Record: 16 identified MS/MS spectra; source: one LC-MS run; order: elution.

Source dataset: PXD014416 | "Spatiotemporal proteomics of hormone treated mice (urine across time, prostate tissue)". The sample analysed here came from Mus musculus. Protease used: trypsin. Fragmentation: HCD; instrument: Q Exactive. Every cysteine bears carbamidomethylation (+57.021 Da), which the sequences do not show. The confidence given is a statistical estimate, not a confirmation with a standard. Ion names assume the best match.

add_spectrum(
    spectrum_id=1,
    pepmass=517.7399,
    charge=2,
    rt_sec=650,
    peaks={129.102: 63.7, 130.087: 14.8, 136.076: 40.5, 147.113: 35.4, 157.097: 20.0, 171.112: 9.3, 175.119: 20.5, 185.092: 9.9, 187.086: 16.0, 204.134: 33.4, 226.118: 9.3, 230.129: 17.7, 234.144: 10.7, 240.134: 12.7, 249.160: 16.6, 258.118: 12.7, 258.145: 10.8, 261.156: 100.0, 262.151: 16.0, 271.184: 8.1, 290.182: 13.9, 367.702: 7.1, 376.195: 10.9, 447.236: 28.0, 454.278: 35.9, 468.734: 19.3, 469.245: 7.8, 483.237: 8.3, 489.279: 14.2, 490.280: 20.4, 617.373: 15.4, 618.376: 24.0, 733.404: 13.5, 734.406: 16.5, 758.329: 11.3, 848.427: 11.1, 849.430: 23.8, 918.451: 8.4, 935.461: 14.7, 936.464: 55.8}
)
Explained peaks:
* 129.102 = y1-H2O+
* 130.087 = y1-NH3+
* 136.076 = Imm-Y
* 147.113 = y1+
* 249.160 = a2+
* 469.245 = y4+
* 758.329 = y6+
Sequence: LYCENHAK - highly likely
Protein match: PDZ and LIM domain protein 4 (Pdlim4, P70271)
Organism: Mus musculus
Order taken from the database: L1-Y2, C3-E4, N5-A7

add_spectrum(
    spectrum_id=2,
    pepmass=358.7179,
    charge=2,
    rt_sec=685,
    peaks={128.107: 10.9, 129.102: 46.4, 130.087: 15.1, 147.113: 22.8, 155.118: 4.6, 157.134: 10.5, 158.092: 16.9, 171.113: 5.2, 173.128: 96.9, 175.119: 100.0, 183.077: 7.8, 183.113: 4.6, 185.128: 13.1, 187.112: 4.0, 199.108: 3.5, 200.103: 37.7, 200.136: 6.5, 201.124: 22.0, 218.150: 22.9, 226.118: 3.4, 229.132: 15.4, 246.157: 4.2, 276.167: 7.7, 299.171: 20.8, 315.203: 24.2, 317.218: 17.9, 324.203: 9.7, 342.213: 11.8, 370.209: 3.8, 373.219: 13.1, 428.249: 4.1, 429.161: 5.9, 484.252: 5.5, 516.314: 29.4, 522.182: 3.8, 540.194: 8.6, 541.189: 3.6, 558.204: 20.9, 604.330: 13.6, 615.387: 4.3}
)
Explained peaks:
* 129.102 = y1-H2O+
* 130.087 = y1-NH3+
* 147.113 = y1+
* 173.128 = a2+
* 183.113 = b2-H2O+
* 201.124 = b2+
* 218.150 = y2+
* 299.171 = internal VAQ
* 317.218 = y3+
* 370.209 = internal AQVA
* 428.249 = y4-NH3+
* 516.314 = y5+
* 615.387 = y6+
Sequence: TVAQVAK - almost certain
Protein match: Chitinase domain-containing protein 1 (Chid1, Q922Q9)
Organism: Mus musculus
Order taken from the database: A3-Q4

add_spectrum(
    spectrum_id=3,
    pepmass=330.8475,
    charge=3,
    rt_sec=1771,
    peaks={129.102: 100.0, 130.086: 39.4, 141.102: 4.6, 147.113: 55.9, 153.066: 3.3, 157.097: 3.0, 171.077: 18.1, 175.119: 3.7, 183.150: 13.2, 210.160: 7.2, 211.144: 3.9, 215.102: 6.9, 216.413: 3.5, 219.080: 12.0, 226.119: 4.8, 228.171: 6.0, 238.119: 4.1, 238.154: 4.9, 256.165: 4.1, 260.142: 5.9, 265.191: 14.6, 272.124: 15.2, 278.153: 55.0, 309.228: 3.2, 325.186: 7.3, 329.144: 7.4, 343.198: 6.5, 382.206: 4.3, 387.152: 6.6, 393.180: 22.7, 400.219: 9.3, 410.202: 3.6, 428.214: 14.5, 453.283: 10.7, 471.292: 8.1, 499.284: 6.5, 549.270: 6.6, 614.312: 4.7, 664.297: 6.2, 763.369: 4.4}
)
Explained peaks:
* 129.102 = y1-H2O+
* 130.086 = y1-NH3+
* 147.113 = y1+
* 210.160 = b2-H2O+
* 211.144 = b2-NH3+
* 228.171 = b2+
* 309.228 = b3-H2O+
* 664.297 = y5+
* 763.369 = y6+
Sequence: KVVEMEQK - highly likely
Order taken from the database: K1-V2, E4-Q7

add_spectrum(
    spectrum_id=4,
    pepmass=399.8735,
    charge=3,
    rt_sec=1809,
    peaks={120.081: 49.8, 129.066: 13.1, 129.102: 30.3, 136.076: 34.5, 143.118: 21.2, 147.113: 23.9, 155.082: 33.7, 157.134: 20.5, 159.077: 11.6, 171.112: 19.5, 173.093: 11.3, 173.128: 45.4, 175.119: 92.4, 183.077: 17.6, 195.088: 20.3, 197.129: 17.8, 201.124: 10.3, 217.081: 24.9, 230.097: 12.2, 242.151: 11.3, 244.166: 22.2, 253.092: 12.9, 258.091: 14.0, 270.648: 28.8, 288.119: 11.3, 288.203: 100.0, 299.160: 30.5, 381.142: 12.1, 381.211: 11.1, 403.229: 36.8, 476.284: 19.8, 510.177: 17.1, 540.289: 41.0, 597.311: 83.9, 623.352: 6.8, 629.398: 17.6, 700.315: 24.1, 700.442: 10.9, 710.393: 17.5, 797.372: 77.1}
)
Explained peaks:
* 173.128 = a2+
* 175.119 = y1+
* 201.124 = b2+
* 230.097 = internal PC-CO
* 253.092 = internal HD
* 258.091 = internal PC
* 270.648 = y4++
* 288.203 = y2+
* 403.229 = y3+
* 510.177 = internal PCHD
* 540.289 = y4+
* 700.315 = y5+
* 797.372 = y6+
Sequence: LSSIPCHDIR - almost certain
Protein match: Sphingosine-1-phosphate phosphatase 1 (Sgpp1, Q9JI99)
Organism: Mus musculus
Order taken from the database: L1-S2, S3-I4

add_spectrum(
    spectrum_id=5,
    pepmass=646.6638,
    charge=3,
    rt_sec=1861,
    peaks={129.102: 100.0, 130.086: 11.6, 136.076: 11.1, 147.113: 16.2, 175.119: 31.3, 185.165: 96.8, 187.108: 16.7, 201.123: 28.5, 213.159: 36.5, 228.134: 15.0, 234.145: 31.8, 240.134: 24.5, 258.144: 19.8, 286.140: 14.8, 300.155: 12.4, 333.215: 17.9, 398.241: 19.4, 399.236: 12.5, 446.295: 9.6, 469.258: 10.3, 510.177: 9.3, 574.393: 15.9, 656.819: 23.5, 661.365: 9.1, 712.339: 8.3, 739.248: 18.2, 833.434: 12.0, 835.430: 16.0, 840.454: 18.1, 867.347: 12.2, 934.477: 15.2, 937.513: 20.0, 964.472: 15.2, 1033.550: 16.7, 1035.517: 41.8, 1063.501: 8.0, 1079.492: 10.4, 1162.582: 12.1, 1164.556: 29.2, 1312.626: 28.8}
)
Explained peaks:
* 129.102 = y1-H2O+
* 130.086 = y1-NH3+
* 147.113 = y1+
* 185.165 = a2+
* 213.159 = b2+
* 234.145 = y2+
* 286.140 = internal ADV
* 300.155 = internal LAD
* 333.215 = y3+
* 446.295 = y4+
* 510.177 = internal PCHD
* 574.393 = y5+
* 656.819 = y11++
* 712.339 = y12-NH3++
* 739.248 = internal PCHDND
* 1312.626 = y11+
Sequence: VLADVQPCHDNDKIVSK - highly likely
Protein match: Mucin-2 (Fcgbpl1, E9PVG8)
Organism: Mus musculus
Order taken from the database: V1-L2, A3-Q6, P7-D12

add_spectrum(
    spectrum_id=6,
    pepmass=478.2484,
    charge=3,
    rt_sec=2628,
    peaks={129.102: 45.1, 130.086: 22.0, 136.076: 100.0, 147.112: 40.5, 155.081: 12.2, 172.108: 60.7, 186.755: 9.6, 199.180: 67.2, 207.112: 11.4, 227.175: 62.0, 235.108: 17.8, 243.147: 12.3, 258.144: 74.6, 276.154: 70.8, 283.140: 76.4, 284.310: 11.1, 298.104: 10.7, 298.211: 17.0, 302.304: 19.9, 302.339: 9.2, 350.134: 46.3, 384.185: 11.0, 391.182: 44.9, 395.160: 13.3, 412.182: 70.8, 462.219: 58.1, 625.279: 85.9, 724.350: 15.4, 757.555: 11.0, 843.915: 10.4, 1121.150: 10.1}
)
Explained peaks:
* 129.102 = y1-H2O+
* 130.086 = y1-NH3+
* 136.076 = Imm-Y
* 147.112 = y1+
* 155.081 = internal PG
* 199.180 = a2+
* 207.112 = internal YA-CO
* 227.175 = b2+
* 235.108 = internal YA
* 258.144 = y2-H2O+
* 276.154 = y2+
* 283.140 = internal PGQ
* 298.211 = b3+
* 350.134 = internal YAD
* 391.182 = y3+
* 412.182 = internal PGQE
* 462.219 = y4+
* 625.279 = y5+
* 724.350 = y6+
Sequence: LLAPGQEVYADEK - almost certain
Protein match: Mucin-2 (Fcgbpl1, E9PVG8)
Organism: Mus musculus
Order taken from the database: P4-E7

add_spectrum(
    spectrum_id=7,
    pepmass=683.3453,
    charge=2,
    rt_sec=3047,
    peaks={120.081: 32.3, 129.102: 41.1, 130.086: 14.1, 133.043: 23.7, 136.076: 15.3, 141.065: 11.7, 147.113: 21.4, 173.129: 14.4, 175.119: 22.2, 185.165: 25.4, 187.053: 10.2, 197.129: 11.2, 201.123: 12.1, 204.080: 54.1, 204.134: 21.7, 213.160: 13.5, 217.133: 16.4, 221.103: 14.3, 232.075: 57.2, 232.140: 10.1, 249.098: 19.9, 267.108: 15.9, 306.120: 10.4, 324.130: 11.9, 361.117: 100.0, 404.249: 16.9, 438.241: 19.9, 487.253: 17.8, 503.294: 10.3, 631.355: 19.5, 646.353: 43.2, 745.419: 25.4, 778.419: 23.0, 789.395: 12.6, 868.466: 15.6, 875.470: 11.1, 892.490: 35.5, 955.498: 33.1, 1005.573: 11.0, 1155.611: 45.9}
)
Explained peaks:
* 120.081 = Imm-F
* 129.102 = y1-H2O+
* 130.086 = y1-NH3+
* 133.043 = a1+
* 147.113 = y1+
* 173.129 = internal SI-CO
* 201.123 = internal SI
* 204.080 = a2+
* 204.134 = y2+
* 232.075 = b2+
* 361.117 = b3+
* 404.249 = y4+
* 503.294 = y10++
* 646.353 = y7+
* 745.419 = y8+
* 875.470 = y9-NH3+
* 892.490 = y9+
* 1005.573 = y10+
Sequence: CAEIFVGGQSIGK - almost certain
Protein match: Phenylalanine--tRNA ligase beta subunit (Farsb, Q9WUA2)
Organism: Mus musculus
Order taken from the database: C1-A2, G7-Q9, S10-I11

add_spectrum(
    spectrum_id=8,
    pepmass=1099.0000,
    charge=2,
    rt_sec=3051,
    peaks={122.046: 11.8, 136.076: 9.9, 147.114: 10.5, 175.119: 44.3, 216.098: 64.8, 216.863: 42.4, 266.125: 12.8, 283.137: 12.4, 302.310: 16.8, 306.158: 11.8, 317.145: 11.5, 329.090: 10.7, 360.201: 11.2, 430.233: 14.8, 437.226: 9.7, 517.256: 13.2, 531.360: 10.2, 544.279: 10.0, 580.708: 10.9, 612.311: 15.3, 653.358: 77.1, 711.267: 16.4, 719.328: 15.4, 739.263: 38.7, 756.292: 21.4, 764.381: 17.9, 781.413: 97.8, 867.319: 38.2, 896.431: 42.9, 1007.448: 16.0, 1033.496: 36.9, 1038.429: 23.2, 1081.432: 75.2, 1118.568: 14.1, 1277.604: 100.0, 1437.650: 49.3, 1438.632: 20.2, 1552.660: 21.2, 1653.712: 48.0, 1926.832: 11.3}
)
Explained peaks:
* 175.119 = y1+
* 216.098 = b2+
* 306.158 = y2+
* 317.145 = b3+
* 544.279 = b5+
* 653.358 = y5+
* 719.328 = y11++
* 764.381 = y6-NH3+
* 781.413 = y6+
* 896.431 = y7+
* 1033.496 = y8+
* 1277.604 = y10+
* 1437.650 = y11+
* 1552.660 = y12+
* 1653.712 = y13+
Sequence: SQTNLTDCPFHDQPHLMR - almost certain
Protein match: Cystatin-C (Cst3, P21460)
Organism: Mus musculus
Order taken from the database: S1-Q2, N4-L5, P9-F10, P14-L16

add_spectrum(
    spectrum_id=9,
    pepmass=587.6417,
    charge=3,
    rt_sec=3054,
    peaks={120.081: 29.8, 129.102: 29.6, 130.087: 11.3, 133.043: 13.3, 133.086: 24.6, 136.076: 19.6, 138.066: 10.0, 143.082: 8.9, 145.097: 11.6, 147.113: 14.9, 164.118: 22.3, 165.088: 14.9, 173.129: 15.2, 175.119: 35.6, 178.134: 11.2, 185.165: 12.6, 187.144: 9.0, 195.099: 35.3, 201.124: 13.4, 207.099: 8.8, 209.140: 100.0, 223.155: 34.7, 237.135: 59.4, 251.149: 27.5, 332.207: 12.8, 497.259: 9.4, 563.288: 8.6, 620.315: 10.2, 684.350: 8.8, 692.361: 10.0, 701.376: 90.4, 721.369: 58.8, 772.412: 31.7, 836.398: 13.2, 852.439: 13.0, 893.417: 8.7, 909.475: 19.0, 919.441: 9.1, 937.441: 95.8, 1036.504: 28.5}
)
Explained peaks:
* 133.043 = Imm-C(cam)
* 175.119 = y1+
* 223.155 = a2+
* 251.149 = b2+
* 332.207 = b3-H2O+
* 684.350 = y6-NH3+
* 701.376 = y6+
* 772.412 = y7+
* 852.439 = b8+
* 909.475 = y8+
Sequence: HLVTVNGMHAPGLCVR - highly likely
Protein match: Prostatic spermine-binding protein (Sbp, P15501)
Organism: Mus musculus
Order taken from the database: H1-L2, V3-M8, P11-V15

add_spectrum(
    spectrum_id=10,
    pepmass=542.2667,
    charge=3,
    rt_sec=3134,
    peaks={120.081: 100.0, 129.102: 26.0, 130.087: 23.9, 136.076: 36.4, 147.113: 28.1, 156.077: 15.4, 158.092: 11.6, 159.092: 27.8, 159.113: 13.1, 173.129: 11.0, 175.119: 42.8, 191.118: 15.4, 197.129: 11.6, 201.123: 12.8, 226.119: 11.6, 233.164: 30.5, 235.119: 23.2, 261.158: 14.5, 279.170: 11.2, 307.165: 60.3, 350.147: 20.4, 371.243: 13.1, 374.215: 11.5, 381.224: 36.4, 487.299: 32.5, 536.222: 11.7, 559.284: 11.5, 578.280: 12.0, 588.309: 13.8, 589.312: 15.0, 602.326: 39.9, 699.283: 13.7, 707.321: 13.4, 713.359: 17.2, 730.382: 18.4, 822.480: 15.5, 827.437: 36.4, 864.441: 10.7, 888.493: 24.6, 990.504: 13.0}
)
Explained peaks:
* 136.076 = Imm-Y
* 158.092 = y1-NH3+
* 159.092 = Imm-W
* 175.119 = y1+
* 197.129 = b2+
* 350.147 = internal PDH
* 374.215 = y3+
* 487.299 = y4+
* 536.222 = internal PDHW
* 602.326 = y5+
* 713.359 = y6-NH3+
* 730.382 = y6+
* 827.437 = y7+
* 990.504 = y8+
Sequence: VPDHWYPQDLQAR - almost certain
Protein match: Glutathione S-transferase theta-1 (Gstt1, Q64471)
Organism: Mus musculus
Order taken from the database: V1-P2, D3-W5, Q11-A12

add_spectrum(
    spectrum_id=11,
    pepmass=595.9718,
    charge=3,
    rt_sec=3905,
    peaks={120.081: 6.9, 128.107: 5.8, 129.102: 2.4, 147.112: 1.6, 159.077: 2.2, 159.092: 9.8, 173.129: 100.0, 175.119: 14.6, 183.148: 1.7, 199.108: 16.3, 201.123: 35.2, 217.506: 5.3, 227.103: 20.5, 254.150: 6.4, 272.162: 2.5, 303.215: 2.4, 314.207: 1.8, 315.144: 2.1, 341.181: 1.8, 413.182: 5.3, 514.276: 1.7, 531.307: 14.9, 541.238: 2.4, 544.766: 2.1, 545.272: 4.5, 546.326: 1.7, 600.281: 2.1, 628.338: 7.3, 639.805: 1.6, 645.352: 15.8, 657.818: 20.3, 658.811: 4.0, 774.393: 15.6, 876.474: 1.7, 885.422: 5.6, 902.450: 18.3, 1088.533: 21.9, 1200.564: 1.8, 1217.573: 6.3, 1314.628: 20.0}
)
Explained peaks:
* 159.077 = internal AS
* 159.092 = Imm-W
* 173.129 = a2+
* 175.119 = y1+
* 199.108 = internal PE-CO
* 201.123 = b2+
* 227.103 = internal PE
* 254.150 = b3-H2O+
* 272.162 = b3+
* 303.215 = y2+
* 315.144 = internal WQ
* 341.181 = b4-H2O+
* 413.182 = internal PEW
* 514.276 = y4-NH3+
* 531.307 = y4+
* 541.238 = internal PEWQ
* 544.766 = y8++
* 600.281 = y9-H2O++
* 645.352 = y5+
* 657.818 = y10++
* 774.393 = y6+
* 885.422 = y7-NH3+
* 902.450 = y7+
* 1088.533 = y8+
* 1217.573 = y9+
* 1314.628 = y10+
Sequence: SLASLPEWQENPMKR - almost certain
Protein match: TRPM8 channel-associated factor 3 (Tcaf3, Q6QR59)
Organism: Mus musculus
Order taken from the database: S1-L2, S4-L5, P12-M13

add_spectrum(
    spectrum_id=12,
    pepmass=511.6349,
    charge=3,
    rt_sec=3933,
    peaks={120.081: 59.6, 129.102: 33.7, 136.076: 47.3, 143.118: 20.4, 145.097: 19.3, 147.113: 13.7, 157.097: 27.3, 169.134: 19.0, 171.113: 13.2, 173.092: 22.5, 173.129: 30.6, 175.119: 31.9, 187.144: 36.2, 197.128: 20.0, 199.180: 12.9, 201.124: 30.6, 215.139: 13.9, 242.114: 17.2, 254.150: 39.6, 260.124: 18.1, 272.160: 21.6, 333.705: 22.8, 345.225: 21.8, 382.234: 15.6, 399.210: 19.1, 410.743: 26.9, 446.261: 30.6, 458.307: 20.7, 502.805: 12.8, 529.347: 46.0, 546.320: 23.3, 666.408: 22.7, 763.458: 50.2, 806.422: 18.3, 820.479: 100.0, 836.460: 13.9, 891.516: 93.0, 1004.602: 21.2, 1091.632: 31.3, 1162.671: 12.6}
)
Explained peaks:
* 129.102 = a2+
* 143.118 = internal GL-CO
* 145.097 = internal TA-CO
* 157.097 = b2+
* 171.113 = internal GL
* 173.092 = internal TA
* 173.129 = internal SL-CO
* 175.119 = y1+
* 187.144 = internal LT-CO
* 197.128 = internal LT-H2O
* 201.124 = internal SL
* 215.139 = internal LT
* 242.114 = internal TAS-H2O
* 254.150 = internal GLT-H2O
* 260.124 = internal TAS
* 272.160 = internal GLT
* 333.705 = y6++
* 345.225 = y3+
* 382.234 = y7++
* 410.743 = y8++
* 446.261 = y9++
* 458.307 = y4+
* 502.805 = y10++
* 529.347 = y5+
* 546.320 = y11++
* 666.408 = y6+
* 763.458 = y7+
* 820.479 = y8+
* 891.516 = y9+
* 1004.602 = y10+
* 1091.632 = y11+
* 1162.671 = y12+
Sequence: VGLTASLAGPHAILGR - almost certain
Protein match: Extracellular superoxide dismutase [Cu-Zn] (Sod3, O09164)
Organism: Mus musculus
Order taken from the database: V1-G2, L3-T4, L14-G15

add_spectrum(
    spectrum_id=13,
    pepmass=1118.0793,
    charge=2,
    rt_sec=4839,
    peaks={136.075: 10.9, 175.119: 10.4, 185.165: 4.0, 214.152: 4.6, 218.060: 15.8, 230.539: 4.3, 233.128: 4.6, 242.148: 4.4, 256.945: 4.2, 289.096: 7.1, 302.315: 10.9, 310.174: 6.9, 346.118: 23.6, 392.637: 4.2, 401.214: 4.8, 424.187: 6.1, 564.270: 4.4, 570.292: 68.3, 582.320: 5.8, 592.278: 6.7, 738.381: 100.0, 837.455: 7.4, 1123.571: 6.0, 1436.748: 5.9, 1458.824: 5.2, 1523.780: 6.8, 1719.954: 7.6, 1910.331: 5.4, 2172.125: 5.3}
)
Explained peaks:
* 136.075 = Imm-Y
* 218.060 = b2+
* 242.148 = internal QL
* 289.096 = internal CQ
* 310.174 = y2+
* 346.118 = b3+
* 424.187 = internal PYY
* 570.292 = y4+
* 592.278 = internal PAPYY
* 738.381 = y6+
* 837.455 = y7+
* 1123.571 = y10+
* 1523.780 = y14+
* 1719.954 = y16+
Sequence: GCQLGPVSVTITNAVPAPYYK - highly likely
Protein match: TRPM8 channel-associated factor 2 (Tcaf2, Q921K8)
Organism: Mus musculus
Order taken from the database: G1-C2, L4-G5, P6-V7, S8-I11, T12-A14, P16-A17, P18-Y19, Y20-K21

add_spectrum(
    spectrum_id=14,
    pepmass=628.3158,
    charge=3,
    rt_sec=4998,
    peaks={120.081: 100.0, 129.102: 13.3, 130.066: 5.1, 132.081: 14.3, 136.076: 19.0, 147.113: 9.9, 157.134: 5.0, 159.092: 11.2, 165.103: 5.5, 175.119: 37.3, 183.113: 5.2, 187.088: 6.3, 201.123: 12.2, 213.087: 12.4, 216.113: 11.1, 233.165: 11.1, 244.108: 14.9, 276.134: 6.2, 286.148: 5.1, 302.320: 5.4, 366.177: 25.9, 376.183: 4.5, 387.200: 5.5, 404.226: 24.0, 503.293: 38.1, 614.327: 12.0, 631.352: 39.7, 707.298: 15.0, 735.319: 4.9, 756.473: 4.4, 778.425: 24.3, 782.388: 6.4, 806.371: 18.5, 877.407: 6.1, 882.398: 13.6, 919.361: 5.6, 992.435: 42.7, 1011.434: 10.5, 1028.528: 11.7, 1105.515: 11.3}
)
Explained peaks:
* 120.081 = Imm-F
* 175.119 = y1+
* 201.123 = a2+
* 213.087 = internal PD
* 276.134 = internal FQ
* 286.148 = y2-NH3+
* 366.177 = b3+
* 387.200 = y3-NH3+
* 404.226 = y3+
* 503.293 = y4+
* 614.327 = y5-NH3+
* 631.352 = y5+
* 707.298 = b6+
* 778.425 = y6+
* 806.371 = b7+
* 877.407 = b8+
* 992.435 = b9+
* 1105.515 = b10+
Sequence: DLHPDEVADLFQVTQR - almost certain
Protein match: Bis(5'-adenosyl)-triphosphatase (Fhit, O89106)
Organism: Mus musculus
Order taken from the database: D1-H3, P4-E6, T14-Q15

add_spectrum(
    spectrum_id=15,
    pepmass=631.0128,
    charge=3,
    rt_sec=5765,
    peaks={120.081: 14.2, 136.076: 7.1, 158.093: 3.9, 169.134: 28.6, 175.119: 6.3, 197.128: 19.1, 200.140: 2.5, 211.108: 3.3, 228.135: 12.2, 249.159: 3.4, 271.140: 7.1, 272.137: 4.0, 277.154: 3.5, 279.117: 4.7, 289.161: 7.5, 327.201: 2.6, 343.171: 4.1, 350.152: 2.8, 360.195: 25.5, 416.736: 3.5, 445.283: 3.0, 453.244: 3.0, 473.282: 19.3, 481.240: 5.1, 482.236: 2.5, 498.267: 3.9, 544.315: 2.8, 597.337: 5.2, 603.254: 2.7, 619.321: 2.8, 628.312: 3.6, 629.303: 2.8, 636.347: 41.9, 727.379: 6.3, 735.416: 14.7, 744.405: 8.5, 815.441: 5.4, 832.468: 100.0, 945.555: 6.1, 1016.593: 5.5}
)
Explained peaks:
* 120.081 = Imm-F
* 136.076 = Imm-Y
* 158.093 = y1-NH3+
* 169.134 = internal PV-CO
* 175.119 = y1+
* 197.128 = internal PV
* 200.140 = a2+
* 211.108 = b2-NH3+
* 228.135 = b2+
* 249.159 = internal YL-CO
* 271.140 = internal VNG
* 272.137 = y3-NH3+
* 277.154 = internal YL
* 279.117 = internal FM
* 289.161 = y3+
* 327.201 = b3+
* 343.171 = y4-NH3+
* 350.152 = internal FMA
* 360.195 = y4+
* 416.736 = y8++
* 473.282 = y5+
* 481.240 = b5-NH3+
* 498.267 = b5+
* 544.315 = internal PVYLA
* 597.337 = b6+
* 619.321 = y6-NH3+
* 636.347 = y6+
* 727.379 = b7-NH3+
* 735.416 = y7+
* 744.405 = b7+
* 815.441 = y8-NH3+
* 832.468 = y8+
* 945.555 = y9+
* 1016.593 = y10+
Sequence: VQVNGVFMALPVYLAGGR - almost certain
Protein match: Mucin-2 (Fcgbpl1, E9PVG8)
Organism: Mus musculus
Order taken from the database: V1-Q2, N4-G5

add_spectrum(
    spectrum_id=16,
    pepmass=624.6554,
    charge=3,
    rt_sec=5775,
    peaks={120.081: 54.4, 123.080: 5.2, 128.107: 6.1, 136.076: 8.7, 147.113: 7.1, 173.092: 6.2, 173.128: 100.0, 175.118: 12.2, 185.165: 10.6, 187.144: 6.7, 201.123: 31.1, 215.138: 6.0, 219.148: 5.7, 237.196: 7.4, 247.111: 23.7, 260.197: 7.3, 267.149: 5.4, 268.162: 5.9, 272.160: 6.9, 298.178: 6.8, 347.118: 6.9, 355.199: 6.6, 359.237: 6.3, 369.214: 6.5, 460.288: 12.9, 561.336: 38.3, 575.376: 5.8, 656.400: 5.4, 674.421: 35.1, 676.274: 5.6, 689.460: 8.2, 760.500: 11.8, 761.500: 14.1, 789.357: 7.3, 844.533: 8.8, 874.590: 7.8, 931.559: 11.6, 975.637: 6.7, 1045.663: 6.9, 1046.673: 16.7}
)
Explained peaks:
* 120.081 = Imm-F
* 136.076 = Imm-Y
* 175.118 = y1+
* 359.237 = y3+
* 460.288 = y4+
* 561.336 = y5+
* 674.421 = y6+
* 844.533 = y8+
* 931.559 = y9+
Sequence: YGQCWVFSGILTTALR - highly likely
Protein match: Protein-glutamine gamma-glutamyltransferase 4 (Tgm4, Q8BZH1)
Organism: Mus musculus
Order taken from the database: Y1-F7, G9-I10, A14-L15